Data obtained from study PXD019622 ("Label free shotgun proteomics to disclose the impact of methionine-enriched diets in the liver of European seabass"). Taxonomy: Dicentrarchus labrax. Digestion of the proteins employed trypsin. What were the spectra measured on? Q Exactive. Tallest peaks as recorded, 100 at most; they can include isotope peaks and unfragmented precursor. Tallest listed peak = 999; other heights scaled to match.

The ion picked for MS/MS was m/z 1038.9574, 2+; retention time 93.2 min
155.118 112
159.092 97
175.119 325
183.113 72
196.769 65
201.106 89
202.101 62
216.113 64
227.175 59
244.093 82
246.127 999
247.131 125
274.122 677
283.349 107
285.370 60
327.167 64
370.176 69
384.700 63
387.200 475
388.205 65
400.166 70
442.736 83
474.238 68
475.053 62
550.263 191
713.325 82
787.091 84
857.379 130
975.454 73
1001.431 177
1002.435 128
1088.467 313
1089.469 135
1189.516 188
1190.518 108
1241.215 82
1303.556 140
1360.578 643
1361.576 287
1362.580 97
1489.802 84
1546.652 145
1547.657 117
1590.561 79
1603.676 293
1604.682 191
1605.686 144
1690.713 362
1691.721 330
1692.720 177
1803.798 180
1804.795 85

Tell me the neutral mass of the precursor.
Mass (neutral) 2075.900 Da, computed as (m/z − 1.00728) × 2.

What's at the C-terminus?
Residue: arginine (R).

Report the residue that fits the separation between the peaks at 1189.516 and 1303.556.
The gap equals 114.040 and corresponds to asparagine (N), which has a residue mass of 114.043.

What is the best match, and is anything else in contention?
C(cam)LISGWGNTSGSGSYYPDR (confidence 0.99)

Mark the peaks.
159.092 (imm W); 175.119 (y1); 227.175 (internal-LI); 246.127 (a2); 247.131 (a2 M+1); 274.122 (b2); 370.176 (y3-NH3); 474.238 (b4); 550.263 (y4); 713.325 (y5); 857.379 (y7); 1001.431 (y9); 1002.435 (y9 M+1); 1088.467 (y10); 1089.469 (y10 M+1); 1189.516 (y11); 1190.518 (y11 M+1); 1303.556 (y12); 1360.578 (y13); 1361.576 (y13 M+1); 1362.580 (y13 M+2); 1546.652 (y14); 1547.657 (y14 M+1); 1603.676 (y15); 1604.682 (y15 M+1); 1605.686 (y15 M+2); 1690.713 (b16); 1691.721 (b16 M+1); 1692.720 (b16 M+2); 1803.798 (y17); 1804.795 (y17 M+1)

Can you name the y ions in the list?
y1, y4, y5, y7, y9, y10, y11, y12, y13, y14, y15 and y17.

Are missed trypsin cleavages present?
Zero missed sites.

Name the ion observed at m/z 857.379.
What appears at m/z 857.379 is y7, namely the last 7 residues (GSYYPDR), charge 1+.

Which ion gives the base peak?
m/z 246.127: a2, the first 2 residues (CL), charge 1+, minus CO.